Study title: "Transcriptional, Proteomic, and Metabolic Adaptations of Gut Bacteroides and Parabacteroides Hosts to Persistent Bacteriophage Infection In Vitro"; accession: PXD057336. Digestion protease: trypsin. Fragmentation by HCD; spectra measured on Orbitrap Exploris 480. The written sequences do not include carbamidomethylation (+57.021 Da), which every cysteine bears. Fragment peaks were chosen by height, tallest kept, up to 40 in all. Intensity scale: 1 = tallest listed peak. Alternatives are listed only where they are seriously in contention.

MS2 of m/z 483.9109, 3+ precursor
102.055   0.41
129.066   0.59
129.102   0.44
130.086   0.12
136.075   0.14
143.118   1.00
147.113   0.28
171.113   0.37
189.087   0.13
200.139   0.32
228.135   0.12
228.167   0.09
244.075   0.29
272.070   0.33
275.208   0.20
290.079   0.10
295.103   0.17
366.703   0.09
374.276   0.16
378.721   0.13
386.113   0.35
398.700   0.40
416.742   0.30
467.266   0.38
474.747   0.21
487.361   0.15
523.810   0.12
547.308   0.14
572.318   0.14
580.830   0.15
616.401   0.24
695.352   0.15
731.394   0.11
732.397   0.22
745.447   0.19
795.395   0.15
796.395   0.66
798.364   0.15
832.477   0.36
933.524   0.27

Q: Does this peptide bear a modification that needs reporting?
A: No modifications to list.

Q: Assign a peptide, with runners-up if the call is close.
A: ECNLTSEEIVKK
Confidence: strong, 90%

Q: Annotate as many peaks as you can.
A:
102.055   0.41 [a1]
129.066   0.59 [?]
129.102   0.44 [y1-H2O]
130.086   0.12 [y1-NH3]
136.075   0.14 [?]
143.118   1.00 [?]
147.113   0.28 [y1]
171.113   0.37 [?]
189.087   0.13 [internal TS]
200.139   0.32 [internal NL-CO]
228.135   0.12 [internal NL]
228.167   0.09 [?]
244.075   0.29 [?]
272.070   0.33 [b2-H2O]
275.208   0.20 [y2]
290.079   0.10 [b2]
295.103   0.17 [?]
366.703   0.09 [?]
374.276   0.16 [y3]
378.721   0.13 [?]
386.113   0.35 [b3-H2O]
398.700   0.40 [?]
416.742   0.30 [y7++]
467.266   0.38 [y8++]
474.747   0.21 [?]
487.361   0.15 [y4]
523.810   0.12 [y9++]
547.308   0.14 [?]
572.318   0.14 [y10-NH3++]
580.830   0.15 [y10++]
616.401   0.24 [y5]
695.352   0.15 [?]
731.394   0.11 [?]
732.397   0.22 [?]
745.447   0.19 [y6]
795.395   0.15 [?]
796.395   0.66 [?]
798.364   0.15 [?]
832.477   0.36 [y7]
933.524   0.27 [y8]

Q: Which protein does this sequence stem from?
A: Ion-translocating oxidoreductase complex subunit C (rnfC, A0A415N772, Bacteroides intestinalis), residues 118 to 129 (other genes whose proteins hold it: 1).

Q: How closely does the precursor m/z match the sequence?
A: The deviation from the calculated m/z of 483.9133 is -5.0 ppm.

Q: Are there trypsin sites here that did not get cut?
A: It contains 1, located after K11.

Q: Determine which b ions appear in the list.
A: b2.